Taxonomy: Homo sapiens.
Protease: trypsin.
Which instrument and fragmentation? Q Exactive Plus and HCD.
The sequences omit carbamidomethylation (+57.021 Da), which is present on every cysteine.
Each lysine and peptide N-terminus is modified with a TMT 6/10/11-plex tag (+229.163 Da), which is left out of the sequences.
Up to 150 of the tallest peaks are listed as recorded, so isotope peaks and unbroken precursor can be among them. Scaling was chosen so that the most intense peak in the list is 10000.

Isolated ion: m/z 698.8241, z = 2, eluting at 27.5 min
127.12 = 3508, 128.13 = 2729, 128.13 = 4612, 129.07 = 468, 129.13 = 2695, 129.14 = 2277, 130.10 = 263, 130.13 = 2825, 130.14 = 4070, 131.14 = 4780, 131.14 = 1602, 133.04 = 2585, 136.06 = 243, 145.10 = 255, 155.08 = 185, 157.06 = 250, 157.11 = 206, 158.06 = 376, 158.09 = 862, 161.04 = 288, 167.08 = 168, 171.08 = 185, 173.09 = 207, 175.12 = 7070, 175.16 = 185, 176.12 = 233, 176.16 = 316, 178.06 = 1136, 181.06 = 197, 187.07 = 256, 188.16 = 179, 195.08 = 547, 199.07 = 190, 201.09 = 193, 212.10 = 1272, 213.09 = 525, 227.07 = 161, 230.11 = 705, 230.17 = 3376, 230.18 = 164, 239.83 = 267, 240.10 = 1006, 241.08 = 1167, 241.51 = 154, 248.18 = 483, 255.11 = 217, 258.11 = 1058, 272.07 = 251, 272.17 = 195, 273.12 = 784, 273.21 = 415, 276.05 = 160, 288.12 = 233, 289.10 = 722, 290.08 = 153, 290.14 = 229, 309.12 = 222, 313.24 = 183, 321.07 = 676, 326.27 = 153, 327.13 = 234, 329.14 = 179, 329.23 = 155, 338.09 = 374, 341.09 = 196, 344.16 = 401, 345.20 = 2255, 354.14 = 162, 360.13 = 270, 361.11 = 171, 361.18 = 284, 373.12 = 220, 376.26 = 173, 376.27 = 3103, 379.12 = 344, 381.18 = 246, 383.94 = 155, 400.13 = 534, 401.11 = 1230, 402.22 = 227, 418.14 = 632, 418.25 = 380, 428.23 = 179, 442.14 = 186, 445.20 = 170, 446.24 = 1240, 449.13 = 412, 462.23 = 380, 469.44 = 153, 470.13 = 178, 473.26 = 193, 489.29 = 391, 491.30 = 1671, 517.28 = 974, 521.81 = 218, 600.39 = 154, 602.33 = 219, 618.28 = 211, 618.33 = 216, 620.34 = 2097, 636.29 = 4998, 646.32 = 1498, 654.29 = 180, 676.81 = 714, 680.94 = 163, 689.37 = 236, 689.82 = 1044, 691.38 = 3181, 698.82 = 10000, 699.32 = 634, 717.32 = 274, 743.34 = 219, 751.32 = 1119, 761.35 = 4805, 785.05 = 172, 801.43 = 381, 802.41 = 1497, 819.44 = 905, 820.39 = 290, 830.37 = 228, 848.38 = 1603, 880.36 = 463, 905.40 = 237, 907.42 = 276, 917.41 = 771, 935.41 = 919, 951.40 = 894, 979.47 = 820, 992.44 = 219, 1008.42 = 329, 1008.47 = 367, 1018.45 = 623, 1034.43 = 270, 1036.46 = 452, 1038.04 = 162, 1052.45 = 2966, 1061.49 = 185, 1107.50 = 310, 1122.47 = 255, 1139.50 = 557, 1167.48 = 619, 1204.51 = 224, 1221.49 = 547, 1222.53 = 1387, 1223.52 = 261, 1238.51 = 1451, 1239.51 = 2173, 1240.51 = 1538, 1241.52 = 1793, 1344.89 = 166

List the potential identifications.
DTAEDSSTADR (confidence 99%)

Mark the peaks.
| m/z | ion |
|---|---|
| 127.12 | reporter ion |
| 128.13 | reporter ion |
| 128.13 | reporter ion |
| 129.13 | reporter ion |
| 129.14 | reporter ion |
| 130.13 | reporter ion |
| 130.14 | reporter ion |
| 131.14 | reporter ion |
| 131.14 | reporter ion |
| 145.10 | int(TA-CO) |
| 155.08 | int(TA-H2O) |
| 157.11 | y1-H2O+ |
| 158.09 | y1-NH3+ |
| 173.09 | int(TA) |
| 175.12 | y1+ |
| 176.12 | y1+ 13C |
| 187.07 | int(AD) |
| 201.09 | int(AE) |
| 230.17 | tag ion |
| 273.12 | y2-NH3+ |
| 288.12 | int(TAD) |
| 290.14 | y2+ |
| 344.16 | y3-NH3+ |
| 345.20 | b1+ |
| 361.18 | y3+ |
| 418.25 | a2+ |
| 428.23 | b2-H2O+ |
| 445.20 | y4-NH3+ |
| 446.24 | b2+ |
| 462.23 | y4+ |
| 489.29 | a3+ |
| 517.28 | b3+ |
| 618.28 | y6-H2O+ |
| 618.33 | a4+ |
| 636.29 | y6+ |
| 646.32 | b4+ |
| 689.82 | p-H2O++ |
| 698.82 | p++ |
| 699.32 | p++ 13C |
| 743.34 | b5-H2O+ |
| 751.32 | y7+ |
| 761.35 | b5+ |
| 820.39 | a6+ |
| 830.37 | b6-H2O+ |
| 848.38 | b6+ |
| 880.36 | y8+ |
| 907.42 | a7+ |
| 917.41 | b7-H2O+ |
| 935.41 | b7+ |
| 951.40 | y9+ |
| 1008.47 | a8+ |
| 1018.45 | b8-H2O+ |
| 1034.43 | y10-H2O+ |
| 1036.46 | b8+ |
| 1052.45 | y10+ |
| 1107.50 | b9+ |
| 1204.51 | b10-H2O+ |
| 1222.53 | b10+ |

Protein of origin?
N-terminal kinase-like protein (SCYL1, Q96KG9), residues 633 to 643.

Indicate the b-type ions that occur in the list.
b1, b2, b3, b4, b5, b6, b7, b8, b9 and b10.